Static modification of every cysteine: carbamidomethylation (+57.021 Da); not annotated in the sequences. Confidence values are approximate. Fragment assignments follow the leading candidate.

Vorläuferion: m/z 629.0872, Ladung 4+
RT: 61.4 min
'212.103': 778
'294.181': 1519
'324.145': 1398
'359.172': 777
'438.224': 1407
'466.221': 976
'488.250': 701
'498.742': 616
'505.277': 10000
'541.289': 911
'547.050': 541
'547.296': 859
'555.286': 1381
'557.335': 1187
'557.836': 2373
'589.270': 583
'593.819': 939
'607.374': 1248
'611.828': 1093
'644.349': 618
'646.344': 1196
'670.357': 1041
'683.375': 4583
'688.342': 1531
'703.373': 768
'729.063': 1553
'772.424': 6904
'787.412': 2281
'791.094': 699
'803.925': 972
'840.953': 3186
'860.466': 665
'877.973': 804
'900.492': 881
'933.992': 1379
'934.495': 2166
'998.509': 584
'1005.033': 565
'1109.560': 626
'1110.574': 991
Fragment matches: 294.181 y2+ +FK, 505.277 y4+ +PN, 646.344 y11++, 683.375 y17+++, 729.063 y18+++ +H, 547.050 y18++++, 791.094 y19+++ +W, 466.221 b4+, 498.742 b8++, 1109.560 b9+ +L, 555.286 b9++, 611.828 b10++ +I, 1005.033 b17++, 670.357 b17+++, 1110.574 b19++ +PN, 488.250 y4-NH3+, 438.224 a4+, 212.103 internal PN, 324.145 internal WH, 359.172 internal PNF, 547.296 internal RYNL, 644.349 internal PRYNL
Rank 1: AAWHPRYNLIVVGRYPDPNFK (confidence 90%)
Formula: C119H173N33O28; Calculated mass: 2512.3128 Da; Share of listed intensity explained: 54%; Backbone bonds with an ion: 8 of 20; From protein: DNA damage-binding protein 2 (DDB2, Q92466); Location: 342-362; Measured neutral mass: 2512.320 Da; Order not fixed by the main ion series: P5-N8, V11-D17, P18-N19, F20-K21

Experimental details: Sample source (organism): Homo sapiens. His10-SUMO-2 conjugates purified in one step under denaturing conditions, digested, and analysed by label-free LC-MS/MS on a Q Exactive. Recorded for this sample: strain: U2OS; treatment: untreated; time: 0 h; extract: His10-SUMO-2 conjugate purification (denaturing). Protease used: trypsin. Acquired with HCD fragmentation.